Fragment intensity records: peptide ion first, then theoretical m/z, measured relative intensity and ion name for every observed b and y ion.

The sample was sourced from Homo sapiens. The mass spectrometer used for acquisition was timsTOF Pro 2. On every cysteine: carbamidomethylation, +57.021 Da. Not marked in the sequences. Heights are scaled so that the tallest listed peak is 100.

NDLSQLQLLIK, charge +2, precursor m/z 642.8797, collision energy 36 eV
BEGIN PEAKS
    373.281 ... 100 = y3
    230.077 ... 78 = b2
    727.508 ... 49 = y6
    614.424 ... 47 = y5
    343.161 ... 46 = b3
    855.566 ... 41 = y7
    486.365 ... 39 = y4
    430.193 ... 36 = b4
    1055.682 ... 33 = y9
    1170.709 ... 26 = y10
    942.598 ... 16 = y8
END PEAKS

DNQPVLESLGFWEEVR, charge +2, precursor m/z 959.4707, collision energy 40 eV
BEGIN PEAKS
    667.341 ... 100 = b6
    996.500 ... 100 = b9
    865.420 ... 87 = y6
    1251.600 ... 85 = y10
    718.352 ... 81 = y5
    554.257 ... 76 = b5
    403.230 ... 73 = y3
    1364.684 ... 73 = y11
    796.384 ... 59 = b7
    1122.558 ... 58 = y9
    1200.589 ... 27 = b11
    922.442 ... 13 = y7
END PEAKS

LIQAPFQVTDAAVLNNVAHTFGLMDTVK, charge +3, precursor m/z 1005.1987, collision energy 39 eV
BEGIN PEAKS
    1108.573 ... 100 = y21 2+
    1330.181 ... 89 = y25 2+
    523.324 ... 83 = b5
    830.430 ... 79 = y15 2+
    998.567 ... 73 = b9
    1246.136 ... 66 = y23 2+
    1148.577 ... 64 = y10
    574.792 ... 58 = y10 2+
    355.234 ... 52 = b3
    951.001 ... 51 = y18 2+
    426.271 ... 49 = b4
    763.402 ... 47 = y7
    593.296 ... 45 = y5
    1394.210 ... 44 = y26 2+
    897.519 ... 42 = b8
    1008.515 ... 40 = y19 2+
    915.483 ... 37 = y17 2+
    1219.614 ... 20 = y11
    1294.662 ... 11 = y24 2+
    1002.039 ... 10 = b19 2+
    1011.518 ... 10 = y9
END PEAKS

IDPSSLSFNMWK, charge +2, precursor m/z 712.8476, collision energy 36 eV
BEGIN PEAKS
    333.192 ... 100 = y2
    812.376 ... 83 = y6
    464.233 ... 50 = y3
    578.276 ... 40 = y4
    1012.492 ... 38 = y8
    326.171 ... 35 = b3
    500.235 ... 35 = b5
    1196.577 ... 32 = y10
    725.344 ... 28 = y5
    925.460 ... 27 = y7
    1099.524 ... 17 = y9
    847.420 ... 7 = b8
END PEAKS